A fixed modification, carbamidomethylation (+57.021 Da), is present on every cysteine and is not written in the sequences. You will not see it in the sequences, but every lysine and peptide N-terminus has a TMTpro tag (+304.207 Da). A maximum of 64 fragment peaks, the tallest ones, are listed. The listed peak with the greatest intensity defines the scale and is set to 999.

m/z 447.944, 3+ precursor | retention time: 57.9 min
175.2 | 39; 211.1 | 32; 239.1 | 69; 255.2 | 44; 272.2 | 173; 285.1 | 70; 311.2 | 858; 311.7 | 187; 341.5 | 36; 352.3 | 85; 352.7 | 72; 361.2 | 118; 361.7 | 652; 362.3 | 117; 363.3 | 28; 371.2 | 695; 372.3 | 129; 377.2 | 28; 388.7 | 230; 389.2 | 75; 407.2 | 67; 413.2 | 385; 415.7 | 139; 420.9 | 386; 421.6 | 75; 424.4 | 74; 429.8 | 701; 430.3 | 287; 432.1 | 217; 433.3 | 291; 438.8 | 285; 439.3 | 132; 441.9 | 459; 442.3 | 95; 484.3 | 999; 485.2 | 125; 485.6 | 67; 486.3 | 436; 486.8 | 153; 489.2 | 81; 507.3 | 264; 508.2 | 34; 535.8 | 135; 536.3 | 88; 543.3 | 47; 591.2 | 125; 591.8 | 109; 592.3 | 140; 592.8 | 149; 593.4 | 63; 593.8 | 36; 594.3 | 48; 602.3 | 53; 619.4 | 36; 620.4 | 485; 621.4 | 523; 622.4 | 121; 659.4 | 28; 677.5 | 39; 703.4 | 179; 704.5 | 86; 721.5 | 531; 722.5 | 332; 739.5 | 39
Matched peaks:
- 175.2: y1 +R
- 272.2: y2 +P
- 371.2: y3 +V
- 484.3: y4 +L
- 621.4: y5 +H
- 311.2: y5^2+
- 507.3: b2 +TT
- 620.4: b3 +I
- 721.5: b4 +T
- 361.2: b4^2+
- 429.8: b5^2+ +H
- 486.3: b6^2+ +L
- 535.8: b7^2+ +V
- 255.2: y2-NH3
- 489.2: b2-H2O
- 602.3: b3-H2O
- 703.4: b4-H2O
- 352.3: b4-H2O^2+
- 420.9: b5-H2O^2+
- 441.9: precursor-H2O^3+
- 372.3: y3 13C
- 485.2: y4 13C
- 508.2: b2 13C
- 622.4: y5 13C
- 704.5: b4-H2O 13C
Sequences that fit:
* TTITHLVPR [0.99]
PTMs: only the fixed ones | Explained intensity: 60% | Bond coverage: 7 of 8

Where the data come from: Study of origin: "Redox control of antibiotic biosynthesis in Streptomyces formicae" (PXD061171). Organism: Streptomyces formicae. Conditions of this sample: material: whole-cell biomass; medium: SFM agar; time: 5 days growth. Digestion was done with trypsin. The peptide ions were fragmented by CID; the mass spectrometer was Orbitrap Eclipse. Fragments were measured at unit resolution, so match them within 0.5 m/z.